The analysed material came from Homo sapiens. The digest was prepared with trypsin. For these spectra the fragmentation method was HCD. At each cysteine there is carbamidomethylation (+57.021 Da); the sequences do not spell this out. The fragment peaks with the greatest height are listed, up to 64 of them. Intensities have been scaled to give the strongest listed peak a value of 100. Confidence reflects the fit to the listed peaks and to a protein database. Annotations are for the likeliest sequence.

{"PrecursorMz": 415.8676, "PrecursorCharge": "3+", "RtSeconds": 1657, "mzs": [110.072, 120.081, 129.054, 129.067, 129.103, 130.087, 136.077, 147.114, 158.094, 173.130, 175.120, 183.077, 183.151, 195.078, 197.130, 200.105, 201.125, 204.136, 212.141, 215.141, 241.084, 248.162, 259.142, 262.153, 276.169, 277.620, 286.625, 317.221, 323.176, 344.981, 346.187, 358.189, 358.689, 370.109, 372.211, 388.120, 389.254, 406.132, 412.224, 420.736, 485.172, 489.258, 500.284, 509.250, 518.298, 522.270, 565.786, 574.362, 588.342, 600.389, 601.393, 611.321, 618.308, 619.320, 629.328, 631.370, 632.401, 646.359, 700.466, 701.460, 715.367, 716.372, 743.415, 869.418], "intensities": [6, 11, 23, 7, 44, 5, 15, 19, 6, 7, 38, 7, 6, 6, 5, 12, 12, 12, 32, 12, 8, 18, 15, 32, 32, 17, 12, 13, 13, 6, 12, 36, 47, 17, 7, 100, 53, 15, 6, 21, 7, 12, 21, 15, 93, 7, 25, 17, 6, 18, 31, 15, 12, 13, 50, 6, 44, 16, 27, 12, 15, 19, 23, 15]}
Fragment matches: 175.120 (y1 +R), 276.169 (y2 +T), 389.254 (y3 +L), 518.298 (y4 +E), 646.359 (y5 +Q), 743.415 (y6 +P), 372.211 (y6++), 420.736 (y7++ +P), 406.132 (b3 +EEM(+15.99)), 158.094 (y1-NH3), 259.142 (y2-NH3), 500.284 (y4-H2O), 629.328 (y5-NH3), 412.224 (y7-NH3++), 241.084 (b2-H2O), 388.120 (b3-H2O), 485.172 (b4-H2O), 323.176 (int PPQ)
Proposed sequence: EEM(+15.99)PPQELTR
Confidence: near certain, 99%
Mods: oxidation on M3
Formula: C51H84N14O20S
Error: +8.2 ppm
Neutral mass: 1244.581 Da
Order taken from the database: E1-M3